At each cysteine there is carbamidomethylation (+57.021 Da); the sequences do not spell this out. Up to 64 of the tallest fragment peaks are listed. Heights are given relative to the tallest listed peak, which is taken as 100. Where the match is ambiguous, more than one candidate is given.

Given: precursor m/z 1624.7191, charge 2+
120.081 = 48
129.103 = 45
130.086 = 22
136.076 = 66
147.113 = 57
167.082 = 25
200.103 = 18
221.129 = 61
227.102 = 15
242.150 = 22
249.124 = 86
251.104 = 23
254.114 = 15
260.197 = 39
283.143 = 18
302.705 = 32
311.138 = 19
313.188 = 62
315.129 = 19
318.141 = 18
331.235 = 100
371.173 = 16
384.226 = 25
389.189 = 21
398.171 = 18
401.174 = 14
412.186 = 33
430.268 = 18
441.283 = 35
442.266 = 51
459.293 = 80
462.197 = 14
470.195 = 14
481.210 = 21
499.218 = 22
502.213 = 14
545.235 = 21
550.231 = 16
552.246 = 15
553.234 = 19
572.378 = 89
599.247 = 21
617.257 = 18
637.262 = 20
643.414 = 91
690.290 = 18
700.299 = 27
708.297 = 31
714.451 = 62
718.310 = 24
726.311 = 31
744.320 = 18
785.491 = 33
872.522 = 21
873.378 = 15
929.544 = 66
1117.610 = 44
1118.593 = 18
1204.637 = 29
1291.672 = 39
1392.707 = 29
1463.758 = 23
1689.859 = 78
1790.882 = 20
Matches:
1. TFYSSSAFS[Phospho]PSSETPEATSSGMGSAAALQALK | likely, 70%
2. TFYSSSAFSPS[Phospho]SETPEATSSGMGSAAALQALK | unlikely, 10%
3. TFYSSSAFSPSS[Phospho]ETPEATSSGMGSAAALQALK | unlikely, 10%
4. TFYSSSAFSPSSET[Phospho]PEATSSGMGSAAALQALK | unlikely, 5%
The doubt is over which residue is modified.
Precursor neutral mass: 3247.424 Da
Fragment annotation, taking the likeliest candidate: 120.08: imm. F | 129.10: y1-H2O+ | 130.09: y1-NH3+ | 136.08: imm. Y | 147.11: y1+ | 200.10: int(QA) | 221.13: a2+ | 227.10: int(PE) | 242.15: int(LQ) | 249.12: b2+ | 251.10: int(YS) | 260.20: y2+ | 283.14: int(FY-CO) | 311.14: int(FY) | 313.19: int(ALQ) | 331.24: y3+ | 384.23: int(AALQ) | 398.17: int(FYS) | 412.19: b3+ | 441.28: y4-H2O+ | 442.27: y4-NH3+ | 459.29: y4+ | 481.21: b4-H2O+ | 499.22: b4+ | 502.21: int(PSSET) | 572.38: y5+ | 643.41: y6+ | 714.45: y7+ | 726.31: b7-H2O+ | 744.32: b7+ | 785.49: y8+ | 872.52: y9+ | 873.38: b8-H2O+ | 929.54: y10+ | 1117.61: y12+ | 1204.64: y13+ | 1291.67: y14+ | 1392.71: y15+ | 1463.76: y16+ | 1689.86: y18+ | 1790.88: y19+

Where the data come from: Organism of origin: Neurospora crassa. Acquired on Q Exactive.